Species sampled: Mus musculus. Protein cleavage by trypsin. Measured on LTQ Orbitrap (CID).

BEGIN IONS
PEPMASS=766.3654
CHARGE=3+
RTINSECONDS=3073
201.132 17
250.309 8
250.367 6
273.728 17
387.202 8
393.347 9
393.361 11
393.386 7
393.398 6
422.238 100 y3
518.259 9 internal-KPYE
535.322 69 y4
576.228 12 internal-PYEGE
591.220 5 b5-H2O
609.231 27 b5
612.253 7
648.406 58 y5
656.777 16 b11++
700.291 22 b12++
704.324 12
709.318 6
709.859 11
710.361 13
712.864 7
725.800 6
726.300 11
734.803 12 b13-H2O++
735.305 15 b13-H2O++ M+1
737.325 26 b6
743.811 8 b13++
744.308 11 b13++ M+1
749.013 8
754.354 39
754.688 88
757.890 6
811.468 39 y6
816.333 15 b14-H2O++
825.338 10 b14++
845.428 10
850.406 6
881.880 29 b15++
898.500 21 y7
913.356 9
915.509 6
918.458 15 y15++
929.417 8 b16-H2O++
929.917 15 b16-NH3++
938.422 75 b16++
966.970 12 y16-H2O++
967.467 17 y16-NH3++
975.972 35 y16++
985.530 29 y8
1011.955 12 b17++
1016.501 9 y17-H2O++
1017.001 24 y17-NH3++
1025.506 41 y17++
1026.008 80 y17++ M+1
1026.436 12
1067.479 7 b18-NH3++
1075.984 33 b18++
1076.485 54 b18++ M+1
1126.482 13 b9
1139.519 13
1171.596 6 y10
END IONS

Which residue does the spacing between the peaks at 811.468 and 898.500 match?
For a gap of 87.032, the match is serine (S), with residue mass 87.032.

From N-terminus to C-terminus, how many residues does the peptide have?
A total of 19 residues.

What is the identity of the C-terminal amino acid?
The residue is lysine (K).

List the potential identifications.
SC[Carbamidomethyl]VDFKPYEGESSYIIFQK
Assignment confidence: 0.99
Next best: nothing close

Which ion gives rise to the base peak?
m/z 422.238 is labelled y3, which refers to the last 3 residues (FQK), charge 1+.